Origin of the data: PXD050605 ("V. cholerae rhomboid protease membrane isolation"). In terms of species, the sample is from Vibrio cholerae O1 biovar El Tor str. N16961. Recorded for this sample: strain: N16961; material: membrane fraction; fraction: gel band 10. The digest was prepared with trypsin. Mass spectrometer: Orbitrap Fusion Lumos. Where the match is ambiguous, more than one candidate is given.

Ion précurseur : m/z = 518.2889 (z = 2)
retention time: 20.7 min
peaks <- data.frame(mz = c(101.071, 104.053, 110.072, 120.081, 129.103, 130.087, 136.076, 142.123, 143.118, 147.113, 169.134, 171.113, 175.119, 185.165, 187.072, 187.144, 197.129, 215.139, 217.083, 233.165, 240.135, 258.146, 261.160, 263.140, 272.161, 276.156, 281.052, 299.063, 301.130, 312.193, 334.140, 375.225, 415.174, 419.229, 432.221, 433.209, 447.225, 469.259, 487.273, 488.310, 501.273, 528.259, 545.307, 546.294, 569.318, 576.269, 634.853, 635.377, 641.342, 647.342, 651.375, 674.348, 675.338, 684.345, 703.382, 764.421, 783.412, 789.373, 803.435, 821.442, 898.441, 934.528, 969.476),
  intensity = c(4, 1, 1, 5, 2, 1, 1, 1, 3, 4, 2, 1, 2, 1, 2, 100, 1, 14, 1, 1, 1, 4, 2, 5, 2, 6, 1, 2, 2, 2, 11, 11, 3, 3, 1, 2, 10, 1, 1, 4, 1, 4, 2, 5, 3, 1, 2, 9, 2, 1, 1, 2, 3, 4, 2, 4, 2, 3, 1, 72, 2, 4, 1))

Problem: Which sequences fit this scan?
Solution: TLGEFIVEK
Confidence in the match: 99%

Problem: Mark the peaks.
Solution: 147.113 = y1, 276.156 = y2, 375.225 = y3, 488.310 = y4, 635.377 = y5, 764.421 = y6, 821.442 = y7, 934.528 = y8, 215.139 = b2, 272.161 = b3, 129.103 = y1-H2O, 130.087 = y1-NH3, 258.146 = y2-H2O, 803.435 = y7-H2O, 197.129 = b2-H2O, 187.144 = a2, 143.118 = int. LG-CO, 171.113 = int. LG, 187.072 = int. GE, 233.165 = int. FI-CO, 261.160 = int. FI, 334.140 = int. GEF, 447.225 = int. LGEF, 120.081 = F immonium
Apparently also in the isolation window: FHRPILDELQER (3+, m/z 518.28): 175.119 = y1, 432.221 = y3, 545.307 = y4, 651.375 = b5, 674.348 = y5, 789.373 = y6